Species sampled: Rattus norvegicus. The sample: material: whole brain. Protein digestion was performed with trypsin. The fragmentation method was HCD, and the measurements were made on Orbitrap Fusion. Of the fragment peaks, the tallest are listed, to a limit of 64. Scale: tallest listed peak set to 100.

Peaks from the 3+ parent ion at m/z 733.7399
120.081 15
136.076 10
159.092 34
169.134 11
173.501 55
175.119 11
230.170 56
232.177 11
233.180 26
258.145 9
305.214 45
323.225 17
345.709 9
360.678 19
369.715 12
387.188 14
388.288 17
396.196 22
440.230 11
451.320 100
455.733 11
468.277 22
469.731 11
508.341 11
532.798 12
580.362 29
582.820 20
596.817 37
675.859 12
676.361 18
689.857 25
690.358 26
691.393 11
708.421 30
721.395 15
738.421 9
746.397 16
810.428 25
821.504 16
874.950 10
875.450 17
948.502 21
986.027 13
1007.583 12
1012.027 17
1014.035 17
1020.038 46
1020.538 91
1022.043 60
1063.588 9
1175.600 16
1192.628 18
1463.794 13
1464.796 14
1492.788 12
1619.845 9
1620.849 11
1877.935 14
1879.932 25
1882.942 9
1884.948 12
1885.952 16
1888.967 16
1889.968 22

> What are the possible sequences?
[TMTpro]-YNRPVEEWLQEK[TMTpro]
Estimated confidence: very strong, 99%

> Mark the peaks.
- 136.08: imm Y
- 159.09: imm W
- 305.21: intact tag
- 345.71: y3-H2O²⁺
- 369.72: b3²⁺
- 451.32: y1
- 468.28: b1
- 580.36: y2
- 596.82: b7²⁺
- 689.86: b8²⁺
- 690.36: b8²⁺ M+1
- 691.39: y3-NH3
- 708.42: y3
- 721.40: b3-NH3
- 738.42: b3
- 746.40: b9²⁺
- 810.43: b10²⁺
- 821.50: y4
- 874.95: b11²⁺
- 875.45: b11²⁺ M+1
- 1007.58: y5
- 1063.59: b6
- 1175.60: b7-NH3
- 1192.63: b7
- 1619.85: b10
- 1620.85: b10 M+1

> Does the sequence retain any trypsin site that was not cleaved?
No.

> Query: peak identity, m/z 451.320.
m/z 451.320 is assigned as y1, that is, the last residue (K), charge 1+.

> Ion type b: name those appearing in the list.
b1, b3, b6, b7, b8, b9, b10 and b11.